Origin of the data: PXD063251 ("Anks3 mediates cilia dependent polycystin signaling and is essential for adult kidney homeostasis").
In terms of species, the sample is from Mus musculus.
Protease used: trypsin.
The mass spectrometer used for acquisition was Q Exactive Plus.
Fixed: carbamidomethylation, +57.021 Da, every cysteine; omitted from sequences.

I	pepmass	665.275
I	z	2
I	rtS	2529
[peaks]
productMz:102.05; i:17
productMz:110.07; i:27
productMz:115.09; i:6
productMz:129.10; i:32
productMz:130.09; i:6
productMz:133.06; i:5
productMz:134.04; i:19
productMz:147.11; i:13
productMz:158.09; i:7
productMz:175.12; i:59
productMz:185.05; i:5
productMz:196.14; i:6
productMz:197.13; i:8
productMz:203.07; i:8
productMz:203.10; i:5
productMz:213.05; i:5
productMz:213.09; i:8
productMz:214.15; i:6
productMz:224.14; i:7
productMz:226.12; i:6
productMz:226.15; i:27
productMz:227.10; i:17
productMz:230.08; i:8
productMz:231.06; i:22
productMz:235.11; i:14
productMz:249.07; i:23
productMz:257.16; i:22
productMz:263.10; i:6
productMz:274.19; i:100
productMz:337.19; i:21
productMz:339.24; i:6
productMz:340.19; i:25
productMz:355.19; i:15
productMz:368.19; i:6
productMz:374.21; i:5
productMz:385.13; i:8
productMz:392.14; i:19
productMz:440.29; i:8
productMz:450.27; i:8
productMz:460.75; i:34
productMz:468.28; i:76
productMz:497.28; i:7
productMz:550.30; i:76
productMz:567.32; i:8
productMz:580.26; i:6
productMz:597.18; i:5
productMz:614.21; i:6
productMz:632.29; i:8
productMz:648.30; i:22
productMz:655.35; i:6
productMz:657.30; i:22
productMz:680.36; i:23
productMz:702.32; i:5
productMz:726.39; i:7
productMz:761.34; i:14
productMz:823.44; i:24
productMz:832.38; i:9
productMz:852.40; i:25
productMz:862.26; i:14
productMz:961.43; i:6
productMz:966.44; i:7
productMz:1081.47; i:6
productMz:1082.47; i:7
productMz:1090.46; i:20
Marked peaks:
102.05 → imm(E)
134.04 → y1
226.15 → b2
231.06 → y2-H2O
249.07 → y2
337.19 → b3-H2O
340.19 → internal PEL
355.19 → b3
385.13 → internal PDGD
440.29 → a4
450.27 → b4-H2O
468.28 → b4
680.36 → b6
852.40 → b8
862.26 → y8
966.44 → b9
1081.47 → b10
1082.47 → b10 iso1
Rank 1: KPELPDGDNDDD - 99%
PTMs: none; Chemical formula: C53H80N14O26; Calculated mass: 1328.5368 Da; Cleavages seen: 8 of 11; Taxon: Mus musculus; Peptide ends: one end was not made by the enzyme; Order not fixed by the main ion series: K1-P2, P5-D6, G7-D8